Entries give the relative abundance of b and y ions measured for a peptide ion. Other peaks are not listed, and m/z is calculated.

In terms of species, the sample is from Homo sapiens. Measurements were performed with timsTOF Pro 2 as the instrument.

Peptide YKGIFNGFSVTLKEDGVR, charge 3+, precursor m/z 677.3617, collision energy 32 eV
[575.28 999] y5
[711.37 815] y13^2
[784.91 676] y14^2
[1103.61 645] y10
[331.21 615] y3
[508.79 569] y9^2
[917.51 492] y8
[292.17 369] b2
[703.37 353] y6
[816.46 353] y7
[869.96 169] y16^2
[1307.70 169] y12
[462.27 154] b4

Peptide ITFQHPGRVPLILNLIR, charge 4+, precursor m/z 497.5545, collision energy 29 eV
[680.94 999] y12^2
[515.33 839] y4
[627.32 813] b5
[813.50 679] y14^2
[1036.57 666] b9
[490.27 639] b4
[628.41 639] y5
[854.58 386] y7
[749.47 333] y13^2
[1133.62 306] b10
[724.38 280] b6
[951.63 173] y8

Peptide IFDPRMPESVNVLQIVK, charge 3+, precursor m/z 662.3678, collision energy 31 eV
[805.46 999] y14^2
[813.92 974] b14^2
[487.32 822] y4
[870.46 708] b15^2
[862.97 645] y15^2
[359.27 619] y3
[380.69 582] b6^2
[643.81 557] b11^2
[1356.76 430] y12
[936.51 405] y16^2
[376.19 379] b3
[600.41 354] y5
[813.52 291] y7
[699.48 278] y6
[1286.62 278] b11